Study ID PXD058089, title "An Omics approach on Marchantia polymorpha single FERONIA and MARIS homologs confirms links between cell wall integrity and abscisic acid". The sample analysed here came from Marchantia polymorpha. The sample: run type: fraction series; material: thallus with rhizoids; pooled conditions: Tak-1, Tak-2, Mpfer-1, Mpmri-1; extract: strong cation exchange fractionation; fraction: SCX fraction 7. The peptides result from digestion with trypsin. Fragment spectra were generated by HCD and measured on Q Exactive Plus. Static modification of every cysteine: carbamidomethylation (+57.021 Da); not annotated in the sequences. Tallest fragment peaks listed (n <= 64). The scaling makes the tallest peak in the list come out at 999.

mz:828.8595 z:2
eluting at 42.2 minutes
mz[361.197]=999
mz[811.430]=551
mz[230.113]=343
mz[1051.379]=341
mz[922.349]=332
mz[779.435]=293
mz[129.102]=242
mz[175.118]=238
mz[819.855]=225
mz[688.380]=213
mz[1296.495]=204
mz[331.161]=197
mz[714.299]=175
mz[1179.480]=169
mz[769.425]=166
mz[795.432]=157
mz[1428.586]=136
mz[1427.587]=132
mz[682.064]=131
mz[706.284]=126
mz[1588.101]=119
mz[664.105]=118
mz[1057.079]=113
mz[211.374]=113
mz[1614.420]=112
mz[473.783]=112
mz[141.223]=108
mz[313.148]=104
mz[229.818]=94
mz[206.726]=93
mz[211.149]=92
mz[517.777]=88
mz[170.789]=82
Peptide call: TQTFKESEDDDWR, probability 99%
Modifications: none; Elemental formula: C70H101N19O28; Calculated monoisotopic mass: 1655.7063 Da; Share of listed intensity explained: 52%; Protein: CG-1 domain-containing protein (AXG93_3016s1380, A0A176WCI9); Residues: 820-832; Measured neutral mass: 1655.704 Da
What each peak is:
y1	175.118
b2	230.113
b3-18	313.148
b3	331.161
y2	361.197
y5	706.284
y11(2+)	714.299
prec-18(2+)	819.855
y7	922.349
y8	1051.379
y9	1179.480
y11	1427.587
y11 iso1	1428.586